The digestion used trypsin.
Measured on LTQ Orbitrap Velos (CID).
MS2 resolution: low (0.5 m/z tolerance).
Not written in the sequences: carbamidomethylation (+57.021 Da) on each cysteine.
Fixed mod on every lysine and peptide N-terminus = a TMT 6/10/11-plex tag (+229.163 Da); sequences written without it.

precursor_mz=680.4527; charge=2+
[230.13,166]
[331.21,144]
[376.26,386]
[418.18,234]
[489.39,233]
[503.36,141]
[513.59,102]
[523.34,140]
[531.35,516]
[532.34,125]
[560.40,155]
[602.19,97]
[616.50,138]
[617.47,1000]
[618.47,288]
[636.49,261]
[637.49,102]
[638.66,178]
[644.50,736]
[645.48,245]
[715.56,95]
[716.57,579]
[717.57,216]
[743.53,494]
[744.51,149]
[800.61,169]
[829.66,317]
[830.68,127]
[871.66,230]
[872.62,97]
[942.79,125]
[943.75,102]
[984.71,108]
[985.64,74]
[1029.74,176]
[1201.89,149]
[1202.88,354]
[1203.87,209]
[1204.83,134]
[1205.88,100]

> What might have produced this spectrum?
TSLLVGALK
Conf.: almost certain, 99%

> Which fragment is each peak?
331.21 is b1, 376.26 is y1, 418.18 is b2, 489.39 is y2, 503.36 is a3, 531.35 is b3, 532.34 is b3 M+1, 560.40 is y3, 616.50 is a4, 617.47 is y4, 618.47 is y4 M+1, 644.50 is b4, 645.48 is b4 M+1, 715.56 is a5, 716.57 is y5, 717.57 is y5 M+1, 743.53 is b5, 744.51 is b5 M+1, 800.61 is b6, 829.66 is y6, 830.68 is y6 M+1, 871.66 is b7, 872.62 is b7 M+1, 942.79 is y7, 984.71 is b8, 985.64 is b8 M+1, 1029.74 is y8